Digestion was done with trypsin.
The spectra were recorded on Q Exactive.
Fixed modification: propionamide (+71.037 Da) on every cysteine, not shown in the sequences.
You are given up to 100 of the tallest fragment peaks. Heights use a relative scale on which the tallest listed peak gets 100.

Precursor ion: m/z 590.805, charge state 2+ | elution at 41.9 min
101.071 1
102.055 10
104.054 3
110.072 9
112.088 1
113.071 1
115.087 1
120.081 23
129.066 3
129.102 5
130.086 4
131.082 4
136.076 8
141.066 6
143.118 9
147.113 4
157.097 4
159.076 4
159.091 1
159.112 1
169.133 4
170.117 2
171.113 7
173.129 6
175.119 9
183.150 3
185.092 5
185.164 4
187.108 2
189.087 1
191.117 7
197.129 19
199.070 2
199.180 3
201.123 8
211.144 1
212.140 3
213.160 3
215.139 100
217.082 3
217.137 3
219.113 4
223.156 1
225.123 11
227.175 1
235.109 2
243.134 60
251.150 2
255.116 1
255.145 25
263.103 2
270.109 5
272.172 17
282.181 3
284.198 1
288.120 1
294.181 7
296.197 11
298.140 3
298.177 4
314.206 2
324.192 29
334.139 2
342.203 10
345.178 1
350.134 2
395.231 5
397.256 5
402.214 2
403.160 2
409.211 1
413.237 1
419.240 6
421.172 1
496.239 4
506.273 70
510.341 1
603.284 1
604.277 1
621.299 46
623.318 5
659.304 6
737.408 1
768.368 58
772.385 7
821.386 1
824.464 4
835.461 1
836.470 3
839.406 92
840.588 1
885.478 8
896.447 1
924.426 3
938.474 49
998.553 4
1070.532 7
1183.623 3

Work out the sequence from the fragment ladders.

A neutral mass of 1179.595 Da follows from the precursor at m/z 590.805 with charge 2+.

The y ladder begins at 19.018 (water plus a proton) and is read from the C-terminus:
y1 175.119: +156.101 = R
y2 272.172: +97.053 = P
y3 419.240: +147.068 = F
y4 506.273: +87.033 = S
y5 621.299: +115.026 = D
y6 768.368: +147.069 = F
y7 839.406: +71.038 = A
y8 938.474: +99.068 = V
Delta mass, final y ion to intact peptide (MH+): 242.13 = a gap (could be E + L/I, or K + N, in either order)

b series, N-terminal end first, starting from the mass of a proton (1.007):
b2 243.134: +242.127 = a gap (could be E + L/I, or K + N, in either order)
b3 342.203: +99.069 = V
b4 413.237: +71.034 = A

Result: <gap 242.127>VAFDSFPR, incomplete where a mass is shown.

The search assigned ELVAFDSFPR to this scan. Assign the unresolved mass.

Gap 242.127 -> EL (242.127)
The peptide's calculated mass is 1179.592 Da.

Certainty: almost certain, 99%
Ions assigned: 215.139 is a2, 839.406 is y7, 506.273 is y4, 243.134 is b2, 768.368 is y6, 938.474 is y8, 621.299 is y5, 324.192 is b3-H2O, 255.145 is y2-NH3, 120.081 is imm F, 272.172 is y2, 225.123 is b2-H2O, 102.055 is a1, 342.203 is b3, 143.118 is internal-VA-CO, 175.119 is y1, 191.117 is internal-AF-CO, 171.113 is internal-VA, 419.240 is y3, 395.231 is b4-H2O, 185.164 is internal-LV-CO, 219.113 is internal-AF, 213.160 is internal-LV, 334.139 is internal-AFD, 402.214 is y3-NH3, 235.109 is internal-SF, 350.134 is internal-FDS, 263.103 is internal-FD, 314.206 is a3, 604.277 is y5-NH3, 603.284 is y5-H2O, 112.088 is imm R-NH3, 421.172 is internal-AFDS, 413.237 is b4, 284.198 is internal-LVA